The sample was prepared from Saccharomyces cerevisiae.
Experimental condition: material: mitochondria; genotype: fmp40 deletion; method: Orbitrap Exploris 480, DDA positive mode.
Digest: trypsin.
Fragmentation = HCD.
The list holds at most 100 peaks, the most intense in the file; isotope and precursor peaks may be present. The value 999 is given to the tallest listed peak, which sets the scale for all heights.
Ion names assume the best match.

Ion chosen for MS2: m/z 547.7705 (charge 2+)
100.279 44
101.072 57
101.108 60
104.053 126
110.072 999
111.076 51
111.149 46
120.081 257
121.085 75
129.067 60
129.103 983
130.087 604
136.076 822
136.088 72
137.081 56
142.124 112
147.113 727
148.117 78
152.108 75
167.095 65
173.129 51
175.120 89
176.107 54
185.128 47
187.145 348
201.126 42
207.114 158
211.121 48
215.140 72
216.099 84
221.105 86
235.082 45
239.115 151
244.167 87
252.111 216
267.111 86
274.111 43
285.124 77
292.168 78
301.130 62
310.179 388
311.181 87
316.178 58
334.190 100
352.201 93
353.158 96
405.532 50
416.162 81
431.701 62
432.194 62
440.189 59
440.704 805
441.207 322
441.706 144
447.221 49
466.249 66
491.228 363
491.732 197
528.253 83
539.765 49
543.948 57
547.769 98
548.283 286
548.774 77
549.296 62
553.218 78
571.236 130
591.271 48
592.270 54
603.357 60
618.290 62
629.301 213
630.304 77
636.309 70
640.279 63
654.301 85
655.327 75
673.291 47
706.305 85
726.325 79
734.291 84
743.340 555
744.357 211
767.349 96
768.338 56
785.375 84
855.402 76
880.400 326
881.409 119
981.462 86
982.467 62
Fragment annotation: 147.113 -> y1+ +K | 310.179 -> y2+ +Y | 528.253 -> y4+ +SM | 629.301 -> y5+ +T | 743.340 -> y6+ +N | 880.400 -> y7+ +H | 440.704 -> y7++ | 981.462 -> y8+ +T | 491.228 -> y8++ | 215.140 -> b2+ +LT | 352.201 -> b3+ +H | 466.249 -> b4+ +N | 785.375 -> b7+ +TSM | 129.103 -> y1-H2O+ | 130.087 -> y1-NH3+ | 292.168 -> y2-H2O+ | 726.325 -> y6-NH3+ | 431.701 -> y7-H2O++ | 432.194 -> y7-NH3++ | 334.190 -> b3-H2O+ | 636.309 -> b6-H2O+ | 767.349 -> b7-H2O+ | 768.338 -> b7-NH3+ | 187.145 -> a2+ | 547.769 -> p++ | 211.121 -> internal TH-CO | 216.099 -> internal NT | 221.105 -> internal TH-H2O | 239.115 -> internal TH | 252.111 -> internal HN | 353.158 -> internal THN | 440.189 -> internal HNTS | 101.108 -> immonium K | 104.053 -> immonium M | 110.072 -> immonium H | 136.076 -> immonium Y | 111.076 -> immonium H 13C | 137.081 -> immonium Y 13C | 148.117 -> y1+ 13C | 311.181 -> y2+ 13C | 441.207 -> y7++ 13C | 441.706 -> y7++ 13C2 | 491.732 -> y8++ 13C | 630.304 -> y5+ 13C | 881.409 -> y7+ 13C | 982.467 -> y8+ 13C
Sequence: LTHNTSMYK (0.99)
Modified residues: none; Elemental formula: C47H75N13O15S; Calculated monoisotopic mass: 1093.5226 Da; Precursor error: +3.5 ppm; Matched intensity: 74%; Bonds covered: 7 of 8; Protein: NADH-cytochrome b5 reductase 1 (CBR1, P38626); Location: 51-59; Taxon: Saccharomyces cerevisiae; Residues whose order the peaks leave open: S6-M7